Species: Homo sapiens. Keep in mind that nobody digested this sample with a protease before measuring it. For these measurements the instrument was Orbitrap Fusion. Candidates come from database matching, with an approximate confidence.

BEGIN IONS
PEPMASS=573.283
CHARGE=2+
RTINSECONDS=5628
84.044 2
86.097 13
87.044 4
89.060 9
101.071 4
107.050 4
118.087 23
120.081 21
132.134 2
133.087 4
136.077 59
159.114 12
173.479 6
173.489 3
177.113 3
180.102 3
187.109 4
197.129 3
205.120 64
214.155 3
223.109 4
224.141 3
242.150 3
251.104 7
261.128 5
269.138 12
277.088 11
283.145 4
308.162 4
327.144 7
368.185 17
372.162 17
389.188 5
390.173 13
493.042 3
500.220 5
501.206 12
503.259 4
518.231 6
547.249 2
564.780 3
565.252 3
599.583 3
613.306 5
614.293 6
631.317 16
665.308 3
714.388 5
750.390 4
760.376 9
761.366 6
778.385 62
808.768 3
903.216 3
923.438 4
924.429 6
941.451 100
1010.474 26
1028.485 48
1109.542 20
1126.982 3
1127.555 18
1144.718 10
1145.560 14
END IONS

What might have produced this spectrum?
{"QLM(+15.99)ELFYSV": "confident, 99%"}

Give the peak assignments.
| m/z | ion |
|---|---|
| 118.09 | y1 |
| 205.12 | y2 |
| 368.19 | y3 |
| 242.15 | b2 |
| 389.19 | b3 |
| 518.23 | b4 |
| 631.32 | b5 |
| 778.39 | b6 |
| 941.45 | b7 |
| 1028.49 | b8 |
| 187.11 | y2-H2O |
| 224.14 | b2-H2O |
| 372.16 | b3-NH3 |
| 500.22 | b4-H2O |
| 501.21 | b4-NH3 |
| 613.31 | b5-H2O |
| 614.29 | b5-NH3 |
| 714.39 | b6-CH4SO |
| 760.38 | b6-H2O |
| 761.37 | b6-NH3 |
| 923.44 | b7-H2O |
| 924.43 | b7-NH3 |
| 1010.47 | b8-H2O |
| 101.07 | a1 |
| 214.16 | a2 |
| 750.39 | a6 |
| 1145.56 | prec |
| 223.11 | int(YS-CO) |
| 251.10 | int(YS) |
| 261.13 | int(LM(+15.99)) |
| 277.09 | int(M(+15.99)E) |
| 390.17 | int(LM(+15.99)E) |
| 503.26 | int(LM(+15.99)EL) |
| 84.04 | immonium E-H2O |
| 86.10 | immonium L/I |
| 120.08 | immonium F |
| 136.08 | immonium Y |

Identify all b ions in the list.
b2, b3, b4, b5, b6, b7 and b8.